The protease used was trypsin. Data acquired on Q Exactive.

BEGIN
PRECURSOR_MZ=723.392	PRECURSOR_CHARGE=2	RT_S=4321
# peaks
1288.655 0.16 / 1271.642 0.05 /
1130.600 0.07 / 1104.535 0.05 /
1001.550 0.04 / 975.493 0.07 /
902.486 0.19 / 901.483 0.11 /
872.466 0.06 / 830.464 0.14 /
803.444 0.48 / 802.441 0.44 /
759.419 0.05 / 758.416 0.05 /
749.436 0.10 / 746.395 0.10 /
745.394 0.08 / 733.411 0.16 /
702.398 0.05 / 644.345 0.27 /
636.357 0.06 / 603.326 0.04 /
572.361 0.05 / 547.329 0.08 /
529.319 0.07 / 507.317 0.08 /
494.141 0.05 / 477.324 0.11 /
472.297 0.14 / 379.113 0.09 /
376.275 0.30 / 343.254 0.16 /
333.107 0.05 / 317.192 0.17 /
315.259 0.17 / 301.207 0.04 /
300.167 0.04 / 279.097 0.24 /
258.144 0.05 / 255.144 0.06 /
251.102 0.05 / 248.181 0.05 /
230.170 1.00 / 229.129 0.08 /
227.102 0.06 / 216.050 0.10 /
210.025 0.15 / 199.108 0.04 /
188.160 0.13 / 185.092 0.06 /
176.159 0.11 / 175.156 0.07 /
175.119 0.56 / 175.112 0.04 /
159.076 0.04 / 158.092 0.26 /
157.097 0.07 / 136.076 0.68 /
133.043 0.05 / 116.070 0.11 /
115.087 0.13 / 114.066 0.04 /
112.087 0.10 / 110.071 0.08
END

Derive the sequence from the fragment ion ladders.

The precursor has m/z 723.392 and charge 2+, which gives a neutral mass of 1444.769 Da.

y fragments, read from the C-terminus, starting with one water and one proton (19.018):
y1 175.119: +156.101 = R
y3 317.192: +142.073 = a mass that would fit A + A
y? 802.441: +485.249 = an unassigned stretch
From the last y ion to the whole peptide (MH+): 643.34 = an unassigned stretch

b series, read from the N-terminus, beginning at a proton (1.007):
b1 343.254: +342.247 = L/I with the terminal +229.16
b2 472.297: +129.043 = E
b3 529.319: +57.022 = G
b4 644.345: +115.026 = a mass that would fit D
b5 745.394: +101.049 = T
b? 901.483: +156.089 = perhaps R, or G + V (order unknown)

Given the precursor mass, the b ion at 901.483 and the y ion at 317.192 break bonds that are 228.11 apart: perhaps D + L/I, or E + V, or M + P (order unknown)

Sequence with mass gaps: [TMT6plex]-LEG[gap 115.026]T[gap 156.089][gap 228.11][gap 142.073]R. L is written for L/I.

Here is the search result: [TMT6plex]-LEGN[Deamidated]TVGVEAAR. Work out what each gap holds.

The gap of 115.026 is N[Deamidated], calculated 115.027.
The gap of 156.089 is VG, calculated 156.090.
The gap of 228.11 is VE, calculated 228.111.
The gap of 142.073 is AA, calculated 142.074.
Its calculated mass is 1444.772 Da, and the precursor gives 1444.769.

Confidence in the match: 99%
Peak annotations: imm R-NH3 (112.087), y(1)-NH3+ (158.092), y(1)+ (175.119), y(2)-NH3+ (229.129), cleaved tag (230.170), internal TVG (258.144), y(3)-NH3+ (300.167), a(1)+ (315.259), y(3)+ (317.192), b(1)+ (343.254), b(2)+ (472.297), b(3)+ (529.319), b(4)+ (644.345), b(5)+ (745.394), y(8)+ (802.441), b(7)+ (901.483)